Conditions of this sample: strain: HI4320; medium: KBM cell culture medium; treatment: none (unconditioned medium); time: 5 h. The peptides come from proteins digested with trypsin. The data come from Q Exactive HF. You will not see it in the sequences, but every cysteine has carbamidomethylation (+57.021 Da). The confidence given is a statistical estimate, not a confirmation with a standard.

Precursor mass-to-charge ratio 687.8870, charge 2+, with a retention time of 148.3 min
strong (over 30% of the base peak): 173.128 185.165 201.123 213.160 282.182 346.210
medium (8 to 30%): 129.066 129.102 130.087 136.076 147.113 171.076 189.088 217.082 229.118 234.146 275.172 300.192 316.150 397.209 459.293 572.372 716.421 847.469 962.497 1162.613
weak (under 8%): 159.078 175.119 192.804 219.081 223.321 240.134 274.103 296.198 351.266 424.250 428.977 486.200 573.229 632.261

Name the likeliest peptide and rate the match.
VLSLDMGSLLAGAK (very high, 99%)

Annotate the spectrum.
129.07 = internal AG; 129.10 = y1-H2O; 130.09 = y1-NH3; 147.11 = y1; 185.17 = a2; 201.12 = y2-NH3; 213.16 = b2; 229.12 = internal LD; 275.17 = y3; 282.18 = b3-H2O; 300.19 = b3; 316.15 = internal SLD; 346.21 = y4; 459.29 = y5; 572.37 = y6; 847.47 = y9; 962.50 = y10; 1162.61 = y12

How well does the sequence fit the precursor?
Taking 687.8867 as the calculated m/z, the error equals +0.4 ppm.

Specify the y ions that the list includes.
y1, y3, y4, y5, y6, y9, y10 and y12.

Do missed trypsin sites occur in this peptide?
No, none.

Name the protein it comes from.
Chaperone protein ClpB (clpB, B4EUX6, Proteus mirabilis), residues 237 to 250.